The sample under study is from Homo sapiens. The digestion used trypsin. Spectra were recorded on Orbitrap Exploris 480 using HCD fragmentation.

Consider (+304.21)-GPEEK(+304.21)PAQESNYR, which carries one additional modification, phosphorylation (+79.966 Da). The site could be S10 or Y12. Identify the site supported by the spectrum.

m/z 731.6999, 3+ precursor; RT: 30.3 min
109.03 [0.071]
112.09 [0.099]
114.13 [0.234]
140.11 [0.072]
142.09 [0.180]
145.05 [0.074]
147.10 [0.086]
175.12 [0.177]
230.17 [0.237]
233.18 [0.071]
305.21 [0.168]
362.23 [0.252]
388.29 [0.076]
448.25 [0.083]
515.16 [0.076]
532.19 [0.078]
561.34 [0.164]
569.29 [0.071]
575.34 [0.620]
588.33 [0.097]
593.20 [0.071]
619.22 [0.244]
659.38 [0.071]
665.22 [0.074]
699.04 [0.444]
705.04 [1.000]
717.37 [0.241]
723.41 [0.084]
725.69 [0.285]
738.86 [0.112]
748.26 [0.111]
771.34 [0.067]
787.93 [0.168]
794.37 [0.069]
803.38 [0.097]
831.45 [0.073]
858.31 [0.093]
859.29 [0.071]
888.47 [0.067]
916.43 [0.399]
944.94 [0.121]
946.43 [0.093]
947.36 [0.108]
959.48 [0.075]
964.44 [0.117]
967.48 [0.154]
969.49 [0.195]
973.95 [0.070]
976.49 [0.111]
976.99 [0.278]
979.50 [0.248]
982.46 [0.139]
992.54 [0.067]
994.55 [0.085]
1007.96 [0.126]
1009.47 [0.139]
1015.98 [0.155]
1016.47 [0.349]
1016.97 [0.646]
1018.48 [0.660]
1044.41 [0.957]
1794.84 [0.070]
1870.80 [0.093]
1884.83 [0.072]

Take y3+ at 532.19, b10++ at 831.45 and b11++ at 888.47: this evidence fits Y12 and not S10. The answer is Y12, corresponding to (+304.21)-GPEEK(+304.21)PAQESNY(+79.97)R.

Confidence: 0.99
Ions assigned:
R-NH3 immonium 112.09
y1+ 175.12
cleaved tag 305.21
b1+ 362.23
y3-NH3+ 515.16
y3+ 532.19
b5++ 575.34
b3+ 588.33
y4+ 619.22
b7++ 659.38
precursor-H3PO4+++ 699.04
b4+ 717.37
b8++ 723.41
precursor-H2O+++ 725.69
y9++ 738.86
y5+ 748.26
b9++ 787.93
y10-H2O++ 794.37
y10++ 803.38
b10++ 831.45
y6-H2O+ 858.31
y6-NH3+ 859.29
b11++ 888.47
y12++ 916.43
y7+ 947.36
y8+ 1044.41